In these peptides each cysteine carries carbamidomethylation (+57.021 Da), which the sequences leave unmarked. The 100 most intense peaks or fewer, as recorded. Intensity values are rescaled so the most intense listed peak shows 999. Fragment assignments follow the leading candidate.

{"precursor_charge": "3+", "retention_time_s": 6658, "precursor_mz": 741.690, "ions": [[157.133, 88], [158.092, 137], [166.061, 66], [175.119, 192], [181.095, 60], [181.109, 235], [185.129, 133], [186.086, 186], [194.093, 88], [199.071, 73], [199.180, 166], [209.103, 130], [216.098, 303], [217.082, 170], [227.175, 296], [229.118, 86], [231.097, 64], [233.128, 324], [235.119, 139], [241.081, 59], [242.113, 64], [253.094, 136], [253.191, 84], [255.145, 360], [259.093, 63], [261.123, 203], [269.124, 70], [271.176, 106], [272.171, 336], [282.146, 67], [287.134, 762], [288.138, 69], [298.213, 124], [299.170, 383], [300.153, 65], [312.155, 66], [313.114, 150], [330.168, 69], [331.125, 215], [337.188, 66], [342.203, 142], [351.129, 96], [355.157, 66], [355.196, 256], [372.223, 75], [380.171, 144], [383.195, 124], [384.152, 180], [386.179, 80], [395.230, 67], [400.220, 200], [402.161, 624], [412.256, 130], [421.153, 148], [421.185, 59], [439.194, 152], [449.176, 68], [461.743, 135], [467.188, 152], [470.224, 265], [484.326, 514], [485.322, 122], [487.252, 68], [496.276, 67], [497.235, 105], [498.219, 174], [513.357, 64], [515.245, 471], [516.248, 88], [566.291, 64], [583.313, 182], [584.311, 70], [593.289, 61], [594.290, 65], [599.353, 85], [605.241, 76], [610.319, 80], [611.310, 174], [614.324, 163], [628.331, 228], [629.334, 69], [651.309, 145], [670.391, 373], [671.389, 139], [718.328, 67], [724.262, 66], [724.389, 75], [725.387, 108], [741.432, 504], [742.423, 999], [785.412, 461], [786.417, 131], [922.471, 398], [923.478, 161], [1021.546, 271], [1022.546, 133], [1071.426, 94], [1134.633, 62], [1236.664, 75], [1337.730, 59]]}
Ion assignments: 175.119 = y1, 272.171 = y2, 484.326 = y4, 599.353 = y5, 670.391 = y6, 785.412 = y7, 922.471 = y8, 461.743 = y8^2+, 1021.546 = y9, 1134.633 = y10, 259.093 = b2, 467.188 = b4, 158.092 = y1-17, 255.145 = y2-17, 241.081 = b2-18, 449.176 = b4-18, 355.157 = b6-18^2+, 1071.426 = b9-18, 231.097 = a2, 439.194 = a4, 300.153 = int. ADL, 421.153 = int. PYC, 671.389 = y6 iso1, 786.417 = y7 iso1, 923.478 = y8 iso1, 1022.546 = y9 iso1
Putative IDs:
1. EEAHPYCTTIVHDADLVPR (firm, 99%)
Molecular formula: C96H147N27O32S | Bond coverage: 11 of 18 | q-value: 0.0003 | Protein: Fungal lipase-type domain-containing protein (CHLRE_09g390615v5, A0A2K3DE56) | Specificity: one end was not made by the enzyme | Residues the ladder does not order: A3-H4, P5-T9, L16-V17

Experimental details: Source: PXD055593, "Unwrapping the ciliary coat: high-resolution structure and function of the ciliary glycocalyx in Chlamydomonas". The sample derives from Chlamydomonas reinhardtii. The study characterises the ciliary glycocalyx of Chlamydomonas reinhardtii, whose main component is the mucin-like glycoprotein FMG1B, using cryo-EM, cryo-ET and proteomics, and compares wild type with fmg1b and fmg1a-fmg1b mutants. The runs deposited here are in-source CID LC-MS/MS analyses of isolated cilia from the wild-type strain, used to identify N-glycosites of FMG1B. The sample: strain: M32; genotype: wild type; material: isolated cilia. Proteolysis: trypsin. Spectra from Q Exactive HF, fragmentation method HCD.